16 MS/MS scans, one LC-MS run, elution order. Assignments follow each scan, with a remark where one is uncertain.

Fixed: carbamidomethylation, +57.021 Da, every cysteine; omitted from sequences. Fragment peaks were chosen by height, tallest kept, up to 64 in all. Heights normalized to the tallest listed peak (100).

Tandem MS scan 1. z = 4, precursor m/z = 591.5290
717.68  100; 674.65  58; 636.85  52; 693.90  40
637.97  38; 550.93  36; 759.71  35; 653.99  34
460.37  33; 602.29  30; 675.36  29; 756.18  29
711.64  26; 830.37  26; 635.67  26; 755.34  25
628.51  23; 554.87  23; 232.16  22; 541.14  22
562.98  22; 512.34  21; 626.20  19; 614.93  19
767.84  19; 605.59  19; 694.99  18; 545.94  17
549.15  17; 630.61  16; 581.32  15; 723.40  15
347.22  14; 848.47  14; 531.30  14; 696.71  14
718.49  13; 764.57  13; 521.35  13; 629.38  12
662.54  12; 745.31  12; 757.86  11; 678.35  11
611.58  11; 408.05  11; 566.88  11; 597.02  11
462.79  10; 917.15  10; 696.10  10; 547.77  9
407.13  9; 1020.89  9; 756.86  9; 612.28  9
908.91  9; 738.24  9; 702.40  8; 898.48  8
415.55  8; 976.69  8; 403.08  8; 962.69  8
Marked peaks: 717.68 is y18+++, 674.65 is y17+++, 693.90 is y12++, 653.99 is b11++, 460.37 is y4+, 830.37 is b7+, 232.16 is y2+, 545.94 is b9++, 347.22 is y3+, 848.47 is b14++, 531.30 is y5+, 917.15 is b15++, 415.55 is b7++
Candidate: VNKDDEEFIESNKM[+15.9949]HAIN[+0.9840]GR [fairly high, 95%]

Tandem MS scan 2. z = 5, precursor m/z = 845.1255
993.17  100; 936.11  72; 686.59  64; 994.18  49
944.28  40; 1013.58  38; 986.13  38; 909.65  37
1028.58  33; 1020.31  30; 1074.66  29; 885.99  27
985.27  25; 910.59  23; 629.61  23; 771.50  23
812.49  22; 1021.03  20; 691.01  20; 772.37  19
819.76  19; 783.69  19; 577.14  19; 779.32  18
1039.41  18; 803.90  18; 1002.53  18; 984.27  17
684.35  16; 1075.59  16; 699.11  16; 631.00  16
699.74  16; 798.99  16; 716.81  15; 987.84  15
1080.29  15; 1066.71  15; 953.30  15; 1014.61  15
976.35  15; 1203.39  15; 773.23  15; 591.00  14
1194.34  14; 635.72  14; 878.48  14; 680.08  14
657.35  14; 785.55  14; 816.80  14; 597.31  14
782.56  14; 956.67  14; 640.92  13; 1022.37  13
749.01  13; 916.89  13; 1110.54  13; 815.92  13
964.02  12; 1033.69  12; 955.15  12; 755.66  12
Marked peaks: 993.17 is y15++, 936.11 is y14++, 1013.58 is b8+, 909.65 is b14++ or y21+++, 1028.58 is y16++, 1014.61 is b8+ isotope
Candidate: TLDHDRCDQHTDCYSCTANTNDCHWCNDHCVPR selected as M+1 [very low, 20%]; else TLDHDRCDQHTDCYSCTANTNDCHWCN[+0.9840]DHCVPR [very low, 5%]; else TLDHDRCDQHTDCYSCTAN[+0.9840]TNDCHWCNDHCVPR [very low, 5%]

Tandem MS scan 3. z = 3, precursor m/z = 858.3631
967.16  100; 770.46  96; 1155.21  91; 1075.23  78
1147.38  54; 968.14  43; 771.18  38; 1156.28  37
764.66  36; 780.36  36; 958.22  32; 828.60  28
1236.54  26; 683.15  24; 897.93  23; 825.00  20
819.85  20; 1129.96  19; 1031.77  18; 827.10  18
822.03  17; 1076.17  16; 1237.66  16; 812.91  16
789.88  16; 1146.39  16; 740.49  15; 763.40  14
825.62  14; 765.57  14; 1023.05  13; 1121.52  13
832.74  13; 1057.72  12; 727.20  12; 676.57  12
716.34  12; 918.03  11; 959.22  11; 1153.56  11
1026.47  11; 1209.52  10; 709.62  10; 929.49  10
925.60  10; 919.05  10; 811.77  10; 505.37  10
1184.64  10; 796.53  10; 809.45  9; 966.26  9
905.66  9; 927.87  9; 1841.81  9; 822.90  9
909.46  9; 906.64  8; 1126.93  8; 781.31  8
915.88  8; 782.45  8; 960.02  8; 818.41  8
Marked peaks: 967.16 is y16++, 770.46 is y19+++, 1155.21 is y19++, 1075.23 is y18++, 780.36 is y6+, 1236.54 is y10+ or y20++, 683.15 is y11++, 825.00 is y20+++, 1031.77 is y17++, 789.88 is y13++, 740.49 is y12++, 763.40 is y6-NH3+, 1121.52 is y9+, 727.20 is b12++, 1209.52 is b10+, 505.37 is y4+, 909.46 is y15-H2O++, 781.31 is y6+ isotope
Candidate: TYCSEPEKVDKDN[-17.0265]EDFQESNR [low, 40%]; else TYCSEPEKVDKDNEDFQ[-17.0265]ESNR [very low, 20%]; else TYCSEPEKVDKDNEDFQESN[-17.0265]R [very low, 10%]
Too few site-determining ions to place the modification firmly.

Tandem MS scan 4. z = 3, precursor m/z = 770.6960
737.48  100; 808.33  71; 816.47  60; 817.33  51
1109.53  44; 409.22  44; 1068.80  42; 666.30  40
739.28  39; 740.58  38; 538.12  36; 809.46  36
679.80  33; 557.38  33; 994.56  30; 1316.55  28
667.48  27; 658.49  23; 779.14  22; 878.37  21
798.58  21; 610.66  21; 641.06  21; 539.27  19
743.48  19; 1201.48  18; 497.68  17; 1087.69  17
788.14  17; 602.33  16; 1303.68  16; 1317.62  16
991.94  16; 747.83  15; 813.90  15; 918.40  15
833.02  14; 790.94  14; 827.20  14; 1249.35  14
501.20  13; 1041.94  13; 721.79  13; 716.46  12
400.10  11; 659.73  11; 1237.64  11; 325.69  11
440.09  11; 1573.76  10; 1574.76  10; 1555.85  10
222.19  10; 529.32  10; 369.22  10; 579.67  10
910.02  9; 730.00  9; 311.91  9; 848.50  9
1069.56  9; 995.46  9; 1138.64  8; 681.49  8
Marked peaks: 737.48 is y6+, 808.33 is y7+, 816.47 is b8+, 1109.53 is y9+, 409.22 is y3+, 1068.80 is b19++, 666.30 is y5+, 538.12 is y4+, 809.46 is y7+ isotope, 557.38 is b5+, 994.56 is y8+, 1316.55 is b12+, 658.49 is b6+, 798.58 is y13++, 1201.48 is b11+, 497.68 is y8++, 1317.62 is b12+ isotope, 747.83 is y12++, 813.90 is b15-H2O++, 827.20 is y14++, 1237.64 is y10+, 1573.76 is b14+, 1574.76 is b14+ isotope, 369.22 is y6++, 995.46 is y8+ isotope
Candidate: [+27.9949]-RATTVTGTPCQDWAAQEPHR [medium, 70%]; else RATT[+27.9949]VTGTPCQDWAAQEPHR [very low, 10%]; else RAT[+27.9949]TVTGTPCQDWAAQEPHR [very low, 5%]
Too few site-determining ions to place the modification firmly.

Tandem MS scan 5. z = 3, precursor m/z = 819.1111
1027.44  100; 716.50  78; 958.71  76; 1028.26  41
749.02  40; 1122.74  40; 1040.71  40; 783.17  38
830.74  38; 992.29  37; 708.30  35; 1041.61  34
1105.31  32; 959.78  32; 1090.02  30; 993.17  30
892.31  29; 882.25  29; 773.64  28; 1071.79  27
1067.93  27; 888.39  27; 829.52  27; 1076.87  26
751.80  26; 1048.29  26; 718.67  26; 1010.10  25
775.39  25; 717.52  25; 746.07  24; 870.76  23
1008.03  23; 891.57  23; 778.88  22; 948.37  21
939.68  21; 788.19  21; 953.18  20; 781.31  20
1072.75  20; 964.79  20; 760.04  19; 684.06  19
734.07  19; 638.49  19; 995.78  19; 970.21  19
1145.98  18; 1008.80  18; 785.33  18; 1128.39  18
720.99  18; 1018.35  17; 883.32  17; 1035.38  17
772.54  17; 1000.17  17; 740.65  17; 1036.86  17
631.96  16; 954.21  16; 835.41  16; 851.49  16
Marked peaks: 1027.44 is y19++, 716.50 is y7+, 958.71 is y9+, 749.02 is b14++, 1040.71 is b10+, 708.30 is y13++, 1105.31 is b21++, 959.78 is y9+ isotope, 1071.79 is y10+, 829.52 is y8+, 1076.87 is y20++, 717.52 is y7+ isotope, 891.57 is y16++, 948.37 is y17++, 1072.75 is y10+ isotope, 772.54 is y14++
Candidate: SNTVASLHTEKNTLELSNGVIVK selected as M+1 [low, 40%]; else SNTVASLHTEKN[+0.9840]TLELSNGVIVK [very low, 25%]; else SNTVASLHTEKNTLELSN[+0.9840]GVIVK [very low, 10%]

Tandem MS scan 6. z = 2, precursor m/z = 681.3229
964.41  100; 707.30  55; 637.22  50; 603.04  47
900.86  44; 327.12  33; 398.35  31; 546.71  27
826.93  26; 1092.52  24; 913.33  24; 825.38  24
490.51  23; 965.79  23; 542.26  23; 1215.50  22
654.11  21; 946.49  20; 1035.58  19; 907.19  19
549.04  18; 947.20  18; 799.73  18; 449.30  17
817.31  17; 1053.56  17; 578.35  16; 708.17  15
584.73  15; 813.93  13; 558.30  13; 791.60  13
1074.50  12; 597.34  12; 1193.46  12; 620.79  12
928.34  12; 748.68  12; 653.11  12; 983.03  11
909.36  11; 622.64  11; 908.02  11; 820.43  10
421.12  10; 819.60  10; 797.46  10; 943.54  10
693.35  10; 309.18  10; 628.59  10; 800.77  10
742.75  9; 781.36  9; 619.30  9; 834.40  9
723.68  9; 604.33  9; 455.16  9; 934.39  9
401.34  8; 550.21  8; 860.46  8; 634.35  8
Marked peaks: 964.41 is y9+, 707.30 is y6+, 603.04 is y12++, 327.12 is b3+, 398.35 is b4+, 546.71 is y11++, 1092.52 is y11+, 913.33 is b9+, 542.26 is b6+, 1215.50 is b12+, 1035.58 is y10+, 449.30 is y4+, 578.35 is y5+, 708.17 is y6+ isotope, 1074.50 is y11-H2O+, 820.43 is y7+, 309.18 is b3-H2O+, 455.16 is b5+
Candidate: [+27.9949]-QLGAGSIEECAAK [fairly high, 90%]

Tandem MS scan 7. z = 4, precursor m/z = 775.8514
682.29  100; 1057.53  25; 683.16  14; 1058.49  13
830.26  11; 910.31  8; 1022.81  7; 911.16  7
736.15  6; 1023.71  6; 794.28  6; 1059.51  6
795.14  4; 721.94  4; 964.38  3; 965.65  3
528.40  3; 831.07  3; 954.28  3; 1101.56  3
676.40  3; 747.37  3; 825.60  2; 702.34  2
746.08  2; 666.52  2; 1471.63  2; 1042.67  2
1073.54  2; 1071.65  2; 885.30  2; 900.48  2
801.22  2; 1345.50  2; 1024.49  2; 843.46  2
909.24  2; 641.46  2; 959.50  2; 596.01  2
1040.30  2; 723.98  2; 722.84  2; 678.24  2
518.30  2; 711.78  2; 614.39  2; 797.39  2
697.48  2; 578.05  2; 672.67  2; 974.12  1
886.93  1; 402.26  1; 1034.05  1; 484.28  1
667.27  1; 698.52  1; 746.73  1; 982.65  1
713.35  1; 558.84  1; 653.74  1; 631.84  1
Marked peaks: 682.29 is y18+++, 1057.53 is b8+, 1058.49 is b8+ isotope, 830.26 is y15++, 1022.81 is y18++, 794.28 is y14++, 721.94 is b11++, 825.60 is y7+, 1042.67 is y9+
Candidate: KLYDYCDVPQCAAPS[+27.9949]FDCGKPQVEPK [very low, 35%]

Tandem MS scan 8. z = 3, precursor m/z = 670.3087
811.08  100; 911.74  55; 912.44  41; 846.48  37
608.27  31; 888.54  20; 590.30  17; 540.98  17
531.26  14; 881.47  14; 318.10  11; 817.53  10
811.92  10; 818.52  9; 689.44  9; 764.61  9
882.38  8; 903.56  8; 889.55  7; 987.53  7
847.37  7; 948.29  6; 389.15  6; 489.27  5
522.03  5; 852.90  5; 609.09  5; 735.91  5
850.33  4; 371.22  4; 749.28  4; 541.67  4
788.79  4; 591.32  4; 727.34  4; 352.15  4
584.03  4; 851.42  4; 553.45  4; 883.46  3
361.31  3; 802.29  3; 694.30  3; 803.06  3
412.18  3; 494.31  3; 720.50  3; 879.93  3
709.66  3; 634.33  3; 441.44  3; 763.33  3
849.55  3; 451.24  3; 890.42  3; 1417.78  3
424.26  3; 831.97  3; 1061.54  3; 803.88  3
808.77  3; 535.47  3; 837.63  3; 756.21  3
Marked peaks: 811.08 is y15++, 911.74 is y17++, 846.48 is y16++, 608.27 is y17+++, 540.98 is y15+++, 881.47 is b8+, 318.10 is b3+, 817.53 is b15++, 882.38 is b8+ isotope, 389.15 is b4+
Candidate: SVMAPFTM[+15.9949]TIDAHTNGN[+0.9840]GK [very low, 20%]; else SVMAPFTMTIDAH[+15.9949]TN[+0.9840]GNGK [very low, 5%]; else SVMAPFTM[+15.9949]TIDAHTN[+0.9840]GNGK [very low, 5%]
Too few site-determining ions to place the modification firmly.

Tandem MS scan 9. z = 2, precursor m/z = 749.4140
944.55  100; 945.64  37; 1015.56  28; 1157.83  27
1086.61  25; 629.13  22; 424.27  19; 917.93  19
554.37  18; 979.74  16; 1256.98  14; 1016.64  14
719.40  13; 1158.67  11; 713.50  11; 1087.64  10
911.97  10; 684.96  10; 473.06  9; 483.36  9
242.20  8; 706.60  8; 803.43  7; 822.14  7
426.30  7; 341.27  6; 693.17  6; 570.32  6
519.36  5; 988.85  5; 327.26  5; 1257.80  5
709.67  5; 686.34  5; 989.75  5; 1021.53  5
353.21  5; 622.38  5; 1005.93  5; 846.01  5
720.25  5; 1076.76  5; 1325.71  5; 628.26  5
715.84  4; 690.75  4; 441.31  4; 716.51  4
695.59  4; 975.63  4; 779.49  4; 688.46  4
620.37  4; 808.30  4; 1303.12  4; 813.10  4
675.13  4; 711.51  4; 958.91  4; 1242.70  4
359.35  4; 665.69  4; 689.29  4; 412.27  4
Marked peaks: 944.55 is y8+, 945.64 is y8+ isotope, 1015.56 is y9+, 1157.83 is y11+, 1086.61 is y10+, 629.13 is y12++, 424.27 is y7++, 554.37 is b6+, 979.74 is b10+, 1016.64 is y9+ isotope, 719.40 is y6+, 1158.67 is y11+ isotope, 1087.64 is y10+ isotope, 473.06 is y8++, 483.36 is b5+, 242.20 is b2+, 519.36 is y4+, 720.25 is y6+ isotope, 779.49 is b8+, 359.35 is y3+, 412.27 is b4+
Candidate: LQVAAAPQSLCALR [high, 99%]

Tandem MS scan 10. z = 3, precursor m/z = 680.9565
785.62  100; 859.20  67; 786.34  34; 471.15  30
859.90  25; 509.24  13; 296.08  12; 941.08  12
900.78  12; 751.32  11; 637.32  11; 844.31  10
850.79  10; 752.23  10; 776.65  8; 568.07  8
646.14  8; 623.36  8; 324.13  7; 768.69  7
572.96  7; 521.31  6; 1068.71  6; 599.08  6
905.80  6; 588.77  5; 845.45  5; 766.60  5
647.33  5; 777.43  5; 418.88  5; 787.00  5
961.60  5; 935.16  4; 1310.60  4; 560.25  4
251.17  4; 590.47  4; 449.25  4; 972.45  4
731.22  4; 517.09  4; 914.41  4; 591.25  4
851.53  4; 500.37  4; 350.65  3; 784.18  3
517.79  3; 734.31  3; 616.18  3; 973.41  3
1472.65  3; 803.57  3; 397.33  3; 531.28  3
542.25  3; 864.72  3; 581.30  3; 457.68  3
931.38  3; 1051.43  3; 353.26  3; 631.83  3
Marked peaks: 785.62 is y13++, 859.20 is y14++, 471.15 is b3+, 509.24 is y4+, 296.08 is a2+, 941.08 is y15++, 751.32 is y6+, 637.32 is y5+, 844.31 is b6+, 850.79 is y14-NH3++ or y14-H2O++, 568.07 is b4+, 646.14 is b10++, 324.13 is b2+, 845.45 is b6+ isotope, 1310.60 is y11+, 731.22 is b5+, 914.41 is y7+, 734.31 is y6-NH3+, 457.68 is y7++, 1051.43 is y9-NH3+
Candidate: CYFPYLEN[-17.0265]GYNQNYGR [medium, 70%]

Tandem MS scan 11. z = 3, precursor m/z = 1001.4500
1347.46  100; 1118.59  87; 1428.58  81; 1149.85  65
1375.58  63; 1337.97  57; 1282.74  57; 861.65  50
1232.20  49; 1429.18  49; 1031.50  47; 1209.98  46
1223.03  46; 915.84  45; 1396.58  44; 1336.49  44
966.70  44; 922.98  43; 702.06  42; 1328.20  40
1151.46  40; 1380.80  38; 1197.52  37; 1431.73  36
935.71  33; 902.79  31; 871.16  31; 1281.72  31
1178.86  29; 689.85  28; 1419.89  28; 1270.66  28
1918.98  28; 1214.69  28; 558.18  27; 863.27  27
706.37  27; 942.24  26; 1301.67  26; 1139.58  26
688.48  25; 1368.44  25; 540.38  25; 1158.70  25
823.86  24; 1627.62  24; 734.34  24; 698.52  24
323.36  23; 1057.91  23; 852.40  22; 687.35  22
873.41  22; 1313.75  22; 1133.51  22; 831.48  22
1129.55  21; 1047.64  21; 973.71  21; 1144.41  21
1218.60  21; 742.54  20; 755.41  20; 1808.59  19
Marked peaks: 1347.46 is b23++, 1118.59 is y9+, 1428.58 is b24++, 1149.85 is y19++, 1375.58 is b12+, 1282.74 is b22++, 861.65 is b15++, 1232.20 is b21++, 1031.50 is y8+, 1223.03 is b21-H2O++, 1396.58 is y11+, 1380.80 is y23++, 935.71 is y15++, 871.16 is y14++, 1281.72 is y10+, 1419.89 is b24-H2O++, 1270.66 is y21-H2O++, 688.48 is b12++, 540.38 is y4+, 1158.70 is b20++, 1627.62 is y13+, 734.34 is y12++, 852.40 is b15-H2O++, 687.35 is y5+, 1133.51 is b10+
Candidate: ELS[+27.9949]SFIDKGQELCADYSENTFTEYK [very low, 30%]; else ELSS[+27.9949]FIDKGQELCADYSENTFTEYK [very low, 30%]; else ELSSFIDK[+27.9949]GQELCADYSENTFTEYK [very low, 25%]
Too few site-determining ions to place the modification firmly.

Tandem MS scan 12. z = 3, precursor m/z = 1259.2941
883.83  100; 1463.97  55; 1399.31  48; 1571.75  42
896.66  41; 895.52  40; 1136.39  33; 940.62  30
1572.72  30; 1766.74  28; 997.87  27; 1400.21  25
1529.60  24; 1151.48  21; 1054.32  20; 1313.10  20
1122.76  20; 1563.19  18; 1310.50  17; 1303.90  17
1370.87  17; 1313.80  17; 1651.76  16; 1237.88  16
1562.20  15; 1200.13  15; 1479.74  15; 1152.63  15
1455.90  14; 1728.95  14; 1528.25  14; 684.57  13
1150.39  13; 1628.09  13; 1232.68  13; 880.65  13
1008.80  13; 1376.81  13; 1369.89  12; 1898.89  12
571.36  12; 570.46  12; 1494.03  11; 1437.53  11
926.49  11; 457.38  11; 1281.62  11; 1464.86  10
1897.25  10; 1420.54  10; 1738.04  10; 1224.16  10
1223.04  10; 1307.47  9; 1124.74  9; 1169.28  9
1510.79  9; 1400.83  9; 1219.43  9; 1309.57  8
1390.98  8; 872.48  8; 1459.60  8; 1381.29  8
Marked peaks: 883.83 is y17++, 1463.97 is y27++, 1399.31 is y26++, 1571.75 is y29++, 895.52 is y8+, 1136.39 is y21++, 940.62 is y18++, 997.87 is y19++, 1151.48 is b10+, 1054.32 is b18++ or y20++, 1313.10 is y24++, 1370.87 is y25++, 1200.13 is y22++, 1152.63 is b10+ isotope, 1528.25 is y28++, 1008.80 is y9+, 570.46 is y5+, 457.38 is y4+, 1309.57 is y12+
Candidate: VEYELSEEGDEPQYLDLPSTATSVN[+0.9840]IPDLLPGRK [fairly high, 85%]

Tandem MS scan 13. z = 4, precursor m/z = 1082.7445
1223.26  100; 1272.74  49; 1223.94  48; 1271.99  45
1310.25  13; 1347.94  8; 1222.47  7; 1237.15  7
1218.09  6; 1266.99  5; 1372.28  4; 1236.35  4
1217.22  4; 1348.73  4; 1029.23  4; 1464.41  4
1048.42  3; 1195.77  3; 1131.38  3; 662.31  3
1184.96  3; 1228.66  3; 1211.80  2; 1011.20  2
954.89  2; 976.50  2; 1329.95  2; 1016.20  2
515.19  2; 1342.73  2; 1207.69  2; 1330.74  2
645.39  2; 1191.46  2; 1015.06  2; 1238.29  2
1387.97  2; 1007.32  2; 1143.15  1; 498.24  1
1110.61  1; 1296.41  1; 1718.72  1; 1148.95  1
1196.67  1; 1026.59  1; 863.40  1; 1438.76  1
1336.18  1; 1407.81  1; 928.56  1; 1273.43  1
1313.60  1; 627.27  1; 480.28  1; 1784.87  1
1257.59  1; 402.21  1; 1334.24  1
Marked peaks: none
Candidate: unknown

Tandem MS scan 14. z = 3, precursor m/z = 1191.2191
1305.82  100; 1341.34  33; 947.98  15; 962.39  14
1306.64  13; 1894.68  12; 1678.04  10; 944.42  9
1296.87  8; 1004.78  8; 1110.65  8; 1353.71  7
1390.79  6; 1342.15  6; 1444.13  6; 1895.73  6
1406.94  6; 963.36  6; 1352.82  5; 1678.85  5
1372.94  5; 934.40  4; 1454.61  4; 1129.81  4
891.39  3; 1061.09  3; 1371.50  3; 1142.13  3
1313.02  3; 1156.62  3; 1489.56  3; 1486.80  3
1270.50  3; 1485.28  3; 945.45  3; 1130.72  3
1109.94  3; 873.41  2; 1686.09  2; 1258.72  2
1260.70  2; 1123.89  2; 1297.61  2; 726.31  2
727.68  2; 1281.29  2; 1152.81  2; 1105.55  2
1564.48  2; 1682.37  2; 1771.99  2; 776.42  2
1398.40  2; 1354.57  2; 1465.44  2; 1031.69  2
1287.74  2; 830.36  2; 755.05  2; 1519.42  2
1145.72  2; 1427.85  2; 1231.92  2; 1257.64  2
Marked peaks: 1305.82 is y24++, 1341.34 is y25++, 947.98 is y17++, 962.39 is b10+, 1894.68 is y17+, 1678.04 is b17+, 944.42 is b10-H2O+, 1296.87 is y24-H2O++, 1004.78 is y18++, 1353.71 is y12+, 1390.79 is y26++, 1895.73 is y17+ isotope, 963.36 is b10+ isotope, 1352.82 is b14+, 1678.85 is b17+ isotope, 1454.61 is y13+, 891.39 is b9+, 1061.09 is y19++, 1156.62 is b12+, 945.45 is b10-H2O+ isotope, 873.41 is b9-H2O+, 1354.57 is y12+ isotope
Candidate: CSGTEASVVAPPPVVLLPDVETPSEEDCMFGN[-17.0265]GK [very low, 35%]

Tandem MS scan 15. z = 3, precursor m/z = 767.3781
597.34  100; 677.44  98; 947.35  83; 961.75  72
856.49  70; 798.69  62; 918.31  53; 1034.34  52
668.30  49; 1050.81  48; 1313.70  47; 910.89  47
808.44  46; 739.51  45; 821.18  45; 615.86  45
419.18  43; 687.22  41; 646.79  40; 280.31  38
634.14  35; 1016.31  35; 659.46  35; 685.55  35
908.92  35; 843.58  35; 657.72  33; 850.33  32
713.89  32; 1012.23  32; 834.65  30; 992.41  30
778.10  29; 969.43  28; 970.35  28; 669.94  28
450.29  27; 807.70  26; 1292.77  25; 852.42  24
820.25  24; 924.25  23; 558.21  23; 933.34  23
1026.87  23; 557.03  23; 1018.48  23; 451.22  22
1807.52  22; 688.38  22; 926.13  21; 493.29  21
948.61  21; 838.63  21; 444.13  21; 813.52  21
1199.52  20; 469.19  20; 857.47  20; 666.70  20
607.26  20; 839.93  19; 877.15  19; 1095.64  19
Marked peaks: 597.34 is y5+, 677.44 is y13++, 947.35 is b8+, 961.75 is b18++, 856.49 is y8+, 1034.34 is b9+, 668.30 is y6+, 687.22 is b6+, 634.14 is y12++, 843.58 is b16-H2O++, 713.89 is b13-H2O++, 969.43 is y9+, 450.29 is y4+, 807.70 is y15++ or b15-H2O++, 852.42 is b16++, 557.03 is b5-NH3+ or b10-H2O++, 1018.48 is b19-H2O++ or b19-NH3++, 688.38 is b6+ isotope, 926.13 is b17++, 857.47 is y8+ isotope, 666.70 is b12++
Candidate: N[+0.9840]DNDNIFLSPLSISTAFAMTK [low, 40%]; else NDN[+0.9840]DNIFLSPLSISTAFAMTK [very low, 30%]; else NDNDN[+0.9840]IFLSPLSISTAFAMTK [very low, 15%]
Too few site-determining ions to place the modification firmly.

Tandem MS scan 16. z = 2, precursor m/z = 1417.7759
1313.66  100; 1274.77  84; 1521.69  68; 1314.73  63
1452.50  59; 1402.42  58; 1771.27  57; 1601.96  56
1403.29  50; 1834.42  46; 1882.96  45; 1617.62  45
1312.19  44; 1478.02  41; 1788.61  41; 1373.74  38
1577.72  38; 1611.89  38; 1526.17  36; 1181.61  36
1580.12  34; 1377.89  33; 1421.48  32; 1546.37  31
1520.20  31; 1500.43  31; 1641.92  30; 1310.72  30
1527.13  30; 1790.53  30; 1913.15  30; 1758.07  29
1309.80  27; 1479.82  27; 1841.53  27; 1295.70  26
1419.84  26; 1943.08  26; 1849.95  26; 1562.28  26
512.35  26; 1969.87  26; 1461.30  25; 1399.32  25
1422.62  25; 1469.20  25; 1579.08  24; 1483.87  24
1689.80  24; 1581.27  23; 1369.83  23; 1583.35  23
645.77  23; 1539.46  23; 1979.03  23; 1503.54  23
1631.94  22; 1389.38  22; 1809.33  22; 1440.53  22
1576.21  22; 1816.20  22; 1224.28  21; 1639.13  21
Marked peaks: 1313.66 is y12+, 1521.69 is b14+, 1314.73 is y12+ isotope, 1882.96 is y17+, 1312.19 is y24++, 1526.17 is y14+, 1527.13 is y14+ isotope, 1309.80 is b12+, 1295.70 is y12-H2O+
Candidate: [+27.9949]-LAQKVPTADLEDVLPLAEDITNILSK [very low, 35%]

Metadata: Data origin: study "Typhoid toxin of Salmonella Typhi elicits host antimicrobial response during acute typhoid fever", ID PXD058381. Source species: Homo sapiens. Cleavage enzyme: trypsin. Fragmentation was carried out by CID, with LTQ Orbitrap Elite as the instrument. Fragment tolerance: 0.5 m/z.